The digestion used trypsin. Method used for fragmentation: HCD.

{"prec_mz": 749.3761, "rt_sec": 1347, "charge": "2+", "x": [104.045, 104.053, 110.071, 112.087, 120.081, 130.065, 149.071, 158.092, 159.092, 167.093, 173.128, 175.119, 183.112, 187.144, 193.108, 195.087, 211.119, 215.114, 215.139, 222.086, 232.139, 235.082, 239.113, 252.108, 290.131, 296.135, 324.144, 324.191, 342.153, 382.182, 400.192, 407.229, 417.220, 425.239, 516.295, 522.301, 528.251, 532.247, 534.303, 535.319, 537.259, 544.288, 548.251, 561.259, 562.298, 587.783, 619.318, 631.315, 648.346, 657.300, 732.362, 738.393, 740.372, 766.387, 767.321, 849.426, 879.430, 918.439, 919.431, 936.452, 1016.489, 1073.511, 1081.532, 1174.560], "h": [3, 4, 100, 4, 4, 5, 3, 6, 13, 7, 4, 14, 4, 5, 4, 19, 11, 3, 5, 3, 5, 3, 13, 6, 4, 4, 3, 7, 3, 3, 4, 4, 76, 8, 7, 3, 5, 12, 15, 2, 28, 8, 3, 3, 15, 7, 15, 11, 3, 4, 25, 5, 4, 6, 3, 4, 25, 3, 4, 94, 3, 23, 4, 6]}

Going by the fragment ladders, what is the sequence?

The 2+ precursor at m/z 749.3761 corresponds to a neutral mass of 1496.738 Da.

Reading from the C-terminal end, the y series starts at water plus a proton (19.018):
y1 175.119: +156.101 = R
y2 232.139: +57.020 = G
y4 417.220: +185.081 = a gap that fits A + N, or G + Q (order open)
y5 532.247: +115.027 = D
y6 631.315: +99.068 = V
y7 732.362: +101.047 = T
y8 879.430: +147.068 = F
y9 936.452: +57.022 = G
y10 1073.511: +137.059 = H
y11 1174.560: +101.049 = T
Going from the last y ion to the whole peptide (MH+): 323.18 = a stretch that the mass alone does not identify

b ladder as read from the N-terminus, with a proton (1.007) as the base:
b? 324.191: +323.184 = a stretch that the mass alone does not identify
b? 425.239: +101.048 = T
b? 562.298: +137.059 = H
b? 619.318: +57.020 = G
b? 766.387: +147.069 = F
b? 1081.532: +315.145 = a stretch that the mass alone does not identify

Together the steps give {323.184}THGFTVD{185.081}GR, with each open stretch written as its mass.

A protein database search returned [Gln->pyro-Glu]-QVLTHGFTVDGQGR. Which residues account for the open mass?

323.184 = [Gln->pyro-Glu]-QVL (calculated 323.185)
185.081 = GQ (calculated 185.080)
Total: 1496.737 Da calculated, 1496.738 Da from the precursor.

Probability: 0.99
Assigned peaks:
ion	m/z
imm(H)	110.07
imm(R-NH3)	112.09
imm(F)	120.08
y1-NH3	158.09
internal HG-CO	167.09
y1	175.12
a2	183.11
internal LT-CO	187.14
internal HG	195.09
internal TH-CO	211.12
y2-NH3	215.11
internal LT	215.14
y2	232.14
internal TH	239.11
internal THG	296.14
b3	324.19
internal HGF	342.15
y4-NH3	400.19
b4-H2O	407.23
y4	417.22
b4	425.24
y10-H2O++	528.25
y5	532.25
a5	534.30
y10++	537.26
b5-H2O	544.29
b5	562.30
y11++	587.78
b6	619.32
y6	631.32
y7	732.36
a7	738.39
parent-H2O++	740.37
b7	766.39
b8-H2O	849.43
y8	879.43
y9-H2O	918.44
y9-NH3	919.43
y9	936.45
y10	1073.51
b10	1081.53
y11	1174.56